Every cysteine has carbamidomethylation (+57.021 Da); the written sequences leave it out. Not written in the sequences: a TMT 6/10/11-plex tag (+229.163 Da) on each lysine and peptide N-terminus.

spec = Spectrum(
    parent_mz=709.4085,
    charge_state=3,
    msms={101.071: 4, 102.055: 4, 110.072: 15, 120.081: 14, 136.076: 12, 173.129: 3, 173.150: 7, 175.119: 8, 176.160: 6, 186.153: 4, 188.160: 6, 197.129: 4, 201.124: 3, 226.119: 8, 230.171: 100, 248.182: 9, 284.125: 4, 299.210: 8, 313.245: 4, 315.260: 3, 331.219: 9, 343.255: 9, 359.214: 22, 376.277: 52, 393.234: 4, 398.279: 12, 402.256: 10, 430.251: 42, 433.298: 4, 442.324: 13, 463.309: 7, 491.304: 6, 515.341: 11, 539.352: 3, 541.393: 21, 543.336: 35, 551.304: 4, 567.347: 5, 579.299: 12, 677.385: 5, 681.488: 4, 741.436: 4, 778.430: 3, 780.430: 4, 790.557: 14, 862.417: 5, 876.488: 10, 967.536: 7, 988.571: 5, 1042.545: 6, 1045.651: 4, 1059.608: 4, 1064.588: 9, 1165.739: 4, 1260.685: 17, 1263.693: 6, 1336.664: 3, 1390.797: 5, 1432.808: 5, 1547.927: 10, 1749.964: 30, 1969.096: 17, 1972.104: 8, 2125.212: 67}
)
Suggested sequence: YGEPGEVFIN(+0.98)KGK - high
Modified residues: deamidation on N10; Matched intensity: 32%; Bonds covered: 7 of 12; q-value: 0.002; Species: Homo sapiens; Measured neutral mass: 2125.204 Da
Ion assignments: 376.277 (y(1)) | 433.298 (y(2)) | 790.557 (y(3)) | 1165.739 (y(6)) | 1547.927 (y(10)) | 393.234 (b(1)) | 579.299 (b(3)) | 862.417 (b(6)) | 1336.664 (b(10)) | 551.304 (a(3)) | 102.055 (imm(E)) | 120.081 (imm(F)) | 136.076 (imm(Y)) | 230.171 (tag ion)

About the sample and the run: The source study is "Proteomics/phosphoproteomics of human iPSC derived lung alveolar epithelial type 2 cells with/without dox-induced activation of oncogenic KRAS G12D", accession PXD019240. The sample material stems from Homo sapiens. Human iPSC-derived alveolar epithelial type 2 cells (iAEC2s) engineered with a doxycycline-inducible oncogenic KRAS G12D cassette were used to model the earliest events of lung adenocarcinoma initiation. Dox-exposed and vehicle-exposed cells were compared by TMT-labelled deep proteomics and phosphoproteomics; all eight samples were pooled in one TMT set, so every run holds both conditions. Experimental condition: strain: iPSC line with NKX2-1 GFP and SFTPC tdTomato reporters; material: iPSC-derived alveolar epithelial type 2 cells; genotype: doxycycline-inducible KRAS G12D in AAVS1; extract: whole proteome; tmt mix: doxycycline vs vehicle. The digest was prepared with trypsin. The data come from Q Exactive HF-X. These are deconvoluted peaks, so an ion of higher charge, the precursor included, can appear at its 1+ m/z.